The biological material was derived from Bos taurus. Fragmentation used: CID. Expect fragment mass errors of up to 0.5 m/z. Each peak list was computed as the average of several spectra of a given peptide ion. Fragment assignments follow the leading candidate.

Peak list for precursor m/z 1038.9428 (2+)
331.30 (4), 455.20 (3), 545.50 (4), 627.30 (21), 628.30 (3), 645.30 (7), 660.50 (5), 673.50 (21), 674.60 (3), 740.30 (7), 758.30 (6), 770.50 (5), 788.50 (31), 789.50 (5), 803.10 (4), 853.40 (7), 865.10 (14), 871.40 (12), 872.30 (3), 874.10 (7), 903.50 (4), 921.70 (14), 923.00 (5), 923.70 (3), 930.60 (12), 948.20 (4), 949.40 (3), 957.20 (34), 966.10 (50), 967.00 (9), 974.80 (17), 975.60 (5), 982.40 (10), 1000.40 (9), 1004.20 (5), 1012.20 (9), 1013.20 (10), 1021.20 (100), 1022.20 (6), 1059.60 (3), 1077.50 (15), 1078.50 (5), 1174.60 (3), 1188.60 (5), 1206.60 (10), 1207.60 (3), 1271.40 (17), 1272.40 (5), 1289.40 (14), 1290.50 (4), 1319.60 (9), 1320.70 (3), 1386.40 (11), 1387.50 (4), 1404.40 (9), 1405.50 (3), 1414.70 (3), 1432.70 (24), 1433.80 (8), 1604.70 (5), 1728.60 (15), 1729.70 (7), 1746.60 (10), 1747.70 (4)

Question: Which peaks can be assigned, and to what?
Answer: {"y3": 331.30, "y6": 673.50, "y7": 788.50, "y8": 903.50, "y10": 1077.50, "y11": 1206.60, "y12": 1319.60, "y12^2": 660.50, "y13": 1432.70, "y15": 1604.70, "y15^2": 803.10, "y17^2": 923.00, "b6": 645.30, "b7": 758.30, "b8": 871.40, "b9": 1000.40, "b11": 1174.60, "b12": 1289.40, "b13": 1404.40, "b16": 1746.60, "b17^2": 930.60, "b18^2": 966.10, "y7-H2O": 770.50, "y10-H2O": 1059.60, "y11-H2O": 1188.60, "y13-H2O": 1414.70, "b4-H2O": 455.20, "b6-H2O": 627.30, "b7-H2O": 740.30, "b8-H2O": 853.40, "b9-H2O": 982.40, "b12-H2O": 1271.40, "b13-H2O": 1386.40, "b16-H2O": 1728.60, "y18^2 or y9": 974.80, "b6-H2O isotope": 628.30, "y6 isotope": 674.60, "y7 isotope": 789.50, "b8 isotope": 872.30, "y10 isotope": 1078.50, "y11 isotope": 1207.60, "b12-H2O isotope": 1272.40, "b12 isotope": 1290.50, "y12 isotope": 1320.70, "b13-H2O isotope": 1387.50, "b13 isotope": 1405.50, "y13 isotope": 1433.80, "b16 isotope": 1747.70}

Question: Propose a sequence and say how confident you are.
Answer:
1. ECCHGDLLECADDRADLAK [0.99]

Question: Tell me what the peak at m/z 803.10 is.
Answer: It is y15^2 at m/z 803.10: the last 15 residues (GDLLECADDRADLAK), charge 2+.

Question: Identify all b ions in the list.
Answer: b6, b7, b8, b9, b11, b12, b13, b16, b17 and b18.

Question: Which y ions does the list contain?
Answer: y3, y6, y7, y8, y10, y11, y12, y13, y15 and y17.

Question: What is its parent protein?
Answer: Albumin (ALB, P02769), residues 267 to 285.